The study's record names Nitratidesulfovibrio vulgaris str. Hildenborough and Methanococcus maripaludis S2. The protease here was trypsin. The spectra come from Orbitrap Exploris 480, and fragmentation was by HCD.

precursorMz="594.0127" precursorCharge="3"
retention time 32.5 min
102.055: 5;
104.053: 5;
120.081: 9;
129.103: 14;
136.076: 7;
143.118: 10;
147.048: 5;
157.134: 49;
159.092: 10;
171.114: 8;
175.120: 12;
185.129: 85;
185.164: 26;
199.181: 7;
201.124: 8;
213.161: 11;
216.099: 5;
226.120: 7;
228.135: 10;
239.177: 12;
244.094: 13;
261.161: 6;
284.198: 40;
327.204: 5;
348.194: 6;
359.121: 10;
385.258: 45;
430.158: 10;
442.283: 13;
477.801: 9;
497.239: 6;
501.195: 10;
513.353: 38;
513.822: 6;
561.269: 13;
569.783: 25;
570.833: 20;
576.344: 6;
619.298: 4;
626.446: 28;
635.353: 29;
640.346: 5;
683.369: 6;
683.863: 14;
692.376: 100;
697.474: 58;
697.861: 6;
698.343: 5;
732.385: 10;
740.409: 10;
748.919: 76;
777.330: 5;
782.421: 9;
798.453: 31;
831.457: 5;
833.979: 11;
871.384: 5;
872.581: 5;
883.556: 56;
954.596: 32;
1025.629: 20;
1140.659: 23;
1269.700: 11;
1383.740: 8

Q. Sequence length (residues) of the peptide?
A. 16 residues in total.

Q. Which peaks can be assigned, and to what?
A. 175.120 -> y1, 385.258 -> y3, 513.353 -> y4, 697.474 -> y6, 883.556 -> y7, 442.283 -> y7 2+, 954.596 -> y8, 477.801 -> y8 2+, 1025.629 -> y9, 1140.659 -> y10, 570.833 -> y10 2+, 1269.700 -> y11, 635.353 -> y11 2+, 1383.740 -> y12, 692.376 -> y12 2+, 748.919 -> y13 2+, 798.453 -> y14 2+, 833.979 -> y15 2+, 185.129 -> b2, 284.198 -> b3, 683.369 -> y12-H2O 2+, 683.863 -> y12-NH3 2+, 740.409 -> y13-NH3 2+, 157.134 -> a2, 143.118 -> int. AV-CO, 171.114 -> int. AV, 185.164 -> int. VL-CO, 213.161 -> int. VL, 216.099 -> int. NE-CO, 228.135 -> int. LN, 244.094 -> int. NE, 327.204 -> int. VLN, 359.121 -> int. NED, 430.158 -> int. NEDA, 102.055 -> immonium E, 159.092 -> immonium W

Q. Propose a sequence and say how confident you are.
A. {"LAVLNEDAAWAIKPIR": "99%"}

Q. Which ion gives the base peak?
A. Ion y12 2+ is the peak at m/z 692.376: the last 12 residues (NEDAAWAIKPIR), charge 2+.